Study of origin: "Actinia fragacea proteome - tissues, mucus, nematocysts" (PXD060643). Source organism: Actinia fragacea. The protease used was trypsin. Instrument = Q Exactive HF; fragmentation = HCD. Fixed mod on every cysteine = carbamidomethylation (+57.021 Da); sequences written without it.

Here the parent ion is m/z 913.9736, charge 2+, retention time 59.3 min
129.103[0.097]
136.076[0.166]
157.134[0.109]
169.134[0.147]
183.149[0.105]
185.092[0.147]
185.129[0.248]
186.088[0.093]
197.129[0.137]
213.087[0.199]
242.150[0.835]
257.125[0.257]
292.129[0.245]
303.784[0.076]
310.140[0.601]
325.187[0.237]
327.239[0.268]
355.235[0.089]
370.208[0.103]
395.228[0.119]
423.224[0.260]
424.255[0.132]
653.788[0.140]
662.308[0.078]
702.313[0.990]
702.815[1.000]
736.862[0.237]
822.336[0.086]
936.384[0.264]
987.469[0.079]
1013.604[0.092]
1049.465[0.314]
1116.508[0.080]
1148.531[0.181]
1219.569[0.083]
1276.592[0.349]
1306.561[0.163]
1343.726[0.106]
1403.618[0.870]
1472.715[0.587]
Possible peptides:
1. ALGLPVGAVINCADNTGGK, firm
PTMs: only the fixed ones; Calculated mass: 1825.9356 Da; Intensity explained: 40%; Backbone bonds with an ion: 10 of 18; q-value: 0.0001; Observed mass: 1825.933 Da; Cleavage: one end was not made by the enzyme; Residues the ladder does not order: A1-L2, P5-V6, A13-K19
Identified fragments:
ion	m/z
y1-H2O	129.103
a2	157.134
b2	185.129
b3	242.150
internal PVGA	325.187
a4	327.239
b4	355.235
internal PVGAV	424.255
y7	662.308
y15++	736.862
y8	822.336
y9	936.384
y10	1049.465
y11	1148.531
y12	1219.569
y13	1276.592
y15	1472.715